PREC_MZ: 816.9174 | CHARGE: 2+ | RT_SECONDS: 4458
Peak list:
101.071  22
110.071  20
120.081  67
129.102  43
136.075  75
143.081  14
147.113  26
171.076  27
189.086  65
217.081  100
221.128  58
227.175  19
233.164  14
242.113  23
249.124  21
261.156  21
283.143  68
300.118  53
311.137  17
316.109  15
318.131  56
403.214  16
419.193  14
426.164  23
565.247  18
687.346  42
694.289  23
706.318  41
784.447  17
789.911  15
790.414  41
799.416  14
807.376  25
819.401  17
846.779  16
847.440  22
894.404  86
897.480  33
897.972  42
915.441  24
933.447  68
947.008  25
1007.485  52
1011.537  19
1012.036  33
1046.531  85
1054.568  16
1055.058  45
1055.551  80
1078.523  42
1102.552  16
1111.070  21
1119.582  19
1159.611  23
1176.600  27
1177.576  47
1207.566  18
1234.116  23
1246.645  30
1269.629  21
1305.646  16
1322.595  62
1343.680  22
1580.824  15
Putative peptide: VTDASIINISSEPMR 90%
PTMs: none
Chemical formula: C68H117N19O25S
Monoisotopic mass: 1631.8189 Da
Error: +0.8 ppm
Measured neutral mass: 1631.820 Da
Peak annotations:
- y3, 403.21
- y6, 706.32
- y7, 819.40
- y8-H2O, 915.44
- y8, 933.45
- y9, 1046.53
- y10, 1159.61
- y11, 1246.65
Probable second peptide in the scan: YFDEALSLESDSEK [z=2] - y1 147.11, b2 311.14, b3 426.16, y5 565.25, y6 694.29, y7 807.38, y8 894.40, y9 1007.49, y10 1078.52, y11 1207.57, y12 1322.60

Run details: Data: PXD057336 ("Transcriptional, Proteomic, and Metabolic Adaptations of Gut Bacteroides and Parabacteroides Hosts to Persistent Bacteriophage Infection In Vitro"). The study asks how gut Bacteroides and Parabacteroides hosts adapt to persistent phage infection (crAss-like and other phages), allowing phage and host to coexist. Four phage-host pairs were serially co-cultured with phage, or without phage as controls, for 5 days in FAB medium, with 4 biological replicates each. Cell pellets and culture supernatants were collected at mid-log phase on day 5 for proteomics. Protease used: trypsin. The instrument in this experiment was Orbitrap Exploris 480; ions were fragmented by HCD.